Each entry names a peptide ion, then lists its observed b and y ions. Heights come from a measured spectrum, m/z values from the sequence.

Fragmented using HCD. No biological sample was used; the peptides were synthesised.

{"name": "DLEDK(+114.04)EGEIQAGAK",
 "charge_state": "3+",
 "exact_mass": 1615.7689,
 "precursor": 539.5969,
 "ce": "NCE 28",
 "MZ": [138.0893, 147.1128, 218.1499, 229.1183, 237.6372, 275.1714, 294.1792, 346.2085, 358.1609, 387.2112, 422.6878, 451.1985, 473.1878, 474.2671, 515.7198, 572.8015, 587.3511, 630.3149, 694.8362, 715.3257, 716.3937, 751.3783, 773.4152, 844.3683, 901.3898, 902.4578, 1030.4324, 1143.5165],
 "abundance": [20, 190, 80, 859, 20, 350, 170, 619, 210, 20, 20, 40, 40, 829, 30, 400, 919, 500, 679, 60, 240, 20, 999, 60, 40, 430, 170, 10],
 "ann": ["y3^2+", "y1", "y2", "b2", "y5^2+", "y3", "y6^2+", "y4", "b3", "y8^2+", "b6^2+", "b7^2+", "b4", "y5", "b8^2+", "y10^2+", "y6", "y11^2+", "y12^2+", "b5", "y7", "y13^2+", "y8", "b6", "b7", "y9", "b8", "b9"]}

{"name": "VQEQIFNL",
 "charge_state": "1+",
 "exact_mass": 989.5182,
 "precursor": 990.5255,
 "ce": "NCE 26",
 "MZ": [228.1343, 246.1448, 357.1768, 393.2133, 485.2354, 506.2973, 598.3195, 634.3559, 745.3879, 763.3985, 859.4308],
 "abundance": [490, 100, 250, 120, 999, 80, 979, 140, 440, 90, 250],
 "ann": ["b2", "y2", "b3", "y3", "b4", "y4", "b5", "y5", "b6", "y6", "b7"]}

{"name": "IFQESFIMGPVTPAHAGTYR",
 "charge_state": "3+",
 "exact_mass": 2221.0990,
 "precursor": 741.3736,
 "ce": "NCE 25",
 "MZ": [261.1598, 352.6774, 389.2183, 436.7223, 487.2462, 496.2514, 518.2609, 567.2885, 585.3067, 605.2930, 613.8174, 679.3377, 704.3475, 735.8798, 752.3614, 809.4139, 852.9299, 865.4454, 872.4373, 917.4512, 973.4850, 981.4805, 996.4859, 1053.5073, 1055.0148, 1072.5535, 1169.6062, 1226.6277, 1249.6285, 1357.6681],
 "abundance": [310, 20, 230, 190, 130, 50, 100, 90, 370, 110, 999, 849, 140, 609, 110, 460, 619, 70, 440, 529, 320, 559, 40, 20, 110, 20, 120, 160, 20, 90],
 "ann": ["b2", "y6^2+", "b3", "y8^2+", "y9^2+", "y4", "b4", "y5", "y11^2+", "b5", "y12^2+", "y13^2+", "y6", "y14^2+", "b6", "y15^2+", "y16^2+", "b7", "y8", "y17^2+", "y9", "y18^2+", "b8", "b9", "y19^2+", "y10", "y11", "y12", "b11", "y13"]}

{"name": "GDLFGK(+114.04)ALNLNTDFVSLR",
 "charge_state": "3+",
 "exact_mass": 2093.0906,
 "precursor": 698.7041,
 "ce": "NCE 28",
 "MZ": [173.0557, 175.1190, 286.1397, 288.2030, 311.1896, 375.2350, 419.2269, 433.2082, 474.3035, 476.2484, 490.2296, 515.7695, 532.7904, 572.3115, 589.8118, 621.3719, 629.3329, 646.3539, 679.8568, 681.8724, 732.3675, 736.3988, 802.9414, 803.4046, 831.4521, 837.4465, 904.9863, 916.4887, 951.4894, 961.5283, 1030.5316, 1064.5735, 1143.6157, 1178.6165, 1257.6586, 1291.7004, 1362.7375],
 "abundance": [70, 110, 839, 70, 30, 500, 30, 170, 420, 30, 50, 80, 40, 90, 60, 629, 50, 20, 70, 30, 220, 769, 180, 210, 879, 889, 659, 230, 999, 40, 250, 270, 130, 250, 30, 130, 130],
 "ann": ["b2", "y1", "b3", "y2", "y5^2+", "y3", "y7^2+", "b4", "y4", "y8^2+", "b5", "b9^2+", "y9^2+", "b10^2+", "y10^2+", "y5", "b11^2+", "y11^2+", "b12^2+", "y12^2+", "b6", "y6", "y13^2+", "b7", "y14^2+", "y7", "y15^2+", "b8", "y8", "y16^2+", "b9", "y9", "b10", "y10", "b11", "y11", "y12"]}

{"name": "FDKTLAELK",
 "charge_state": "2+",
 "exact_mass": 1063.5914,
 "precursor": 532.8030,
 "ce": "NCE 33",
 "MZ": [147.1128, 260.1969, 263.1026, 389.2395, 391.1976, 401.7553, 403.2082, 459.2687, 460.2766, 492.2453, 573.3607, 605.3293, 674.4083, 676.3665, 802.5033, 805.4091, 917.5302],
 "abundance": [599, 779, 190, 120, 110, 360, 20, 330, 340, 170, 440, 70, 999, 90, 410, 170, 260],
 "ann": ["y1", "y2", "b2", "y3", "b3", "y7^2+", "b7^2+", "y8^2+", "y4", "b4", "y5", "b5", "y6", "b6", "y7", "b7", "y8"]}

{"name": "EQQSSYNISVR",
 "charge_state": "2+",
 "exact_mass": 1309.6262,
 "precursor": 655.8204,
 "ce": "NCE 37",
 "MZ": [175.1190, 258.1085, 274.1874, 361.2194, 386.1670, 474.3035, 588.3464, 751.4097, 838.4418, 925.4738, 1053.5323],
 "abundance": [500, 190, 120, 589, 40, 300, 509, 629, 709, 999, 539],
 "ann": ["y1", "b2", "y2", "y3", "b3", "y4", "y5", "y6", "y7", "y8", "y9"]}

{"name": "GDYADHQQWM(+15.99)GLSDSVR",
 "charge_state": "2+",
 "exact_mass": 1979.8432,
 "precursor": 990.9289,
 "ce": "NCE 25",
 "MZ": [175.1190, 274.1874, 336.1190, 361.2194, 476.2463, 563.2784, 659.2420, 676.3624, 730.3410, 733.3839, 787.3005, 787.8544, 823.3730, 880.4193, 904.9047, 915.3591, 1066.4987, 1101.4385, 1194.5571, 1248.4739, 1322.6157, 1418.5793, 1459.6747, 1574.7017, 1620.6383, 1806.7388],
 "abundance": [246, 46, 108, 630, 61, 338, 369, 61, 891, 307, 553, 246, 200, 261, 999, 384, 353, 184, 400, 138, 307, 108, 77, 46, 169, 46],
 "ann": ["y1", "y2", "b3", "y3", "y4", "y5", "b6", "y6", "y12^2+", "y7", "b7", "y13^2+", "y14^2+", "y8", "y15^2+", "b8", "y9", "b9", "y10", "b10", "y11", "b12", "y12", "y13", "b14", "b16"]}

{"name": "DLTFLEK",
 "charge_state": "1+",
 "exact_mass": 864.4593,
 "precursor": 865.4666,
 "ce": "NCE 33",
 "MZ": [147.1128, 229.1183, 276.1554, 330.1660, 389.2395, 477.2344, 536.3079, 590.3184, 637.3555, 719.3610, 750.4396],
 "abundance": [225, 370, 393, 999, 595, 393, 427, 202, 281, 56, 146],
 "ann": ["y1", "b2", "y2", "b3", "y3", "b4", "y4", "b5", "y5", "b6", "y6"]}

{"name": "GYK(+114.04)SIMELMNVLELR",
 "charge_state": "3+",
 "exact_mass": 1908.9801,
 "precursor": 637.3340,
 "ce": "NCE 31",
 "MZ": [175.1190, 221.0921, 265.6685, 288.2030, 397.6969, 417.2456, 437.7444, 462.2182, 463.2299, 518.7603, 530.3297, 550.2620, 584.2805, 629.3981, 641.3019, 663.3461, 690.8361, 743.4410, 794.3865, 845.4550, 874.4815, 923.4291, 987.5656, 1036.5132, 1116.6082, 1167.5537, 1281.5966, 1380.6650],
 "abundance": [70, 20, 20, 190, 20, 330, 30, 70, 120, 70, 869, 30, 20, 330, 20, 140, 40, 999, 140, 30, 500, 460, 160, 370, 90, 60, 60, 30],
 "ann": ["y1", "b2", "y4^2+", "y2", "b6^2+", "y3", "y7^2+", "b7^2+", "b3", "b8^2+", "y4", "b4", "b9^2+", "y5", "b10^2+", "b5", "b11^2+", "y6", "b6", "y13^2+", "y7", "b7", "y8", "b8", "y9", "b9", "b10", "b11"]}

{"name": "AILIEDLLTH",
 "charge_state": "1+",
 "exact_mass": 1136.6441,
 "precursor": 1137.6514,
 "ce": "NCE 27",
 "MZ": [156.0768, 257.1244, 298.2125, 370.2085, 411.2966, 483.2926, 598.3195, 655.3661, 727.3621, 768.4502, 840.4462, 881.5342, 982.5819],
 "abundance": [120, 360, 350, 200, 180, 240, 210, 999, 300, 989, 190, 430, 190],
 "ann": ["y1", "y2", "b3", "y3", "b4", "y4", "y5", "b6", "y6", "b7", "y7", "b8", "b9"]}

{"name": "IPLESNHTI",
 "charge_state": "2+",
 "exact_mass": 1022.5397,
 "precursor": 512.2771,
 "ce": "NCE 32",
 "MZ": [132.1019, 211.1441, 233.1496, 324.2282, 370.2085, 396.2060, 446.7298, 453.2708, 455.7351, 484.2514, 571.2834, 654.3457, 700.3260, 791.4046, 813.4101, 892.4523, 910.4629],
 "abundance": [20, 420, 140, 20, 80, 70, 549, 20, 999, 30, 160, 50, 420, 30, 450, 100, 370],
 "ann": ["y1", "b2", "y2", "b3", "y3", "b7^2+", "b8^2+", "b4", "y8^2+", "y4", "y5", "b6", "y6", "b7", "y7", "b8", "y8"]}

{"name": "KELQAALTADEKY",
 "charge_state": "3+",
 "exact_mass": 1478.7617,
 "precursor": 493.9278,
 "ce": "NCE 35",
 "MZ": [182.0812, 250.1474, 258.1448, 285.6659, 310.1761, 313.1450, 321.1845, 363.6689, 371.2289, 428.2504, 439.2187, 499.2875, 554.2457, 570.3246, 625.2828, 641.3617, 726.3304, 754.4457, 839.4146, 855.4935, 910.4517],
 "abundance": [351, 228, 228, 193, 666, 18, 88, 70, 140, 70, 386, 386, 491, 947, 473, 999, 561, 245, 158, 18, 18],
 "ann": ["y1", "b4^2+", "b2", "b5^2+", "y2", "y5^2+", "b6^2+", "y6^2+", "b3", "b8^2+", "y3", "b4", "y4", "b5", "y5", "b6", "y6", "b7", "y7", "b8", "y8"]}

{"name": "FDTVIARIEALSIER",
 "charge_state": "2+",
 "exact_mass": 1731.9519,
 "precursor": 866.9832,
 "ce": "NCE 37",
 "MZ": [175.1190, 263.1026, 304.1616, 364.1503, 463.2187, 504.2776, 543.8170, 576.3028, 579.3355, 617.3617, 635.8775, 647.3399, 685.4117, 688.3988, 735.9355, 793.4490, 803.4410, 817.4414, 916.5251, 930.5255, 1045.5676, 1116.6047, 1229.6888, 1316.7208, 1429.8049, 1558.8475],
 "abundance": [370, 150, 20, 200, 60, 60, 10, 10, 20, 20, 40, 10, 20, 120, 999, 10, 50, 110, 10, 180, 80, 70, 60, 80, 20, 70],
 "ann": ["y1", "b2", "y2", "b3", "b4", "y4", "y9^2+", "b5", "y10^2+", "y5", "y11^2+", "b6", "y12^2+", "y6", "y13^2+", "y14^2+", "b7", "y7", "b8", "y8", "b9", "b10", "b11", "b12", "b13", "b14"]}

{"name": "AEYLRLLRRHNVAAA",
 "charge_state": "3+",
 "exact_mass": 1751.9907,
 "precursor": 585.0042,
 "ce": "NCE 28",
 "MZ": [161.0921, 201.0870, 232.1292, 364.1503, 504.2965, 508.3060, 560.8385, 582.2994, 586.3566, 633.3355, 638.8891, 654.8860, 695.4311, 738.4006, 776.9628, 796.9603, 841.4841],
 "abundance": [932, 866, 200, 133, 133, 999, 266, 266, 533, 67, 133, 133, 67, 67, 266, 200, 133],
 "ann": ["y2", "b2", "y3", "b3", "y9^2+", "b8^2+", "y10^2+", "y6", "b9^2+", "b5", "y11^2+", "b10^2+", "y12^2+", "y7", "y13^2+", "b13^2+", "y14^2+"]}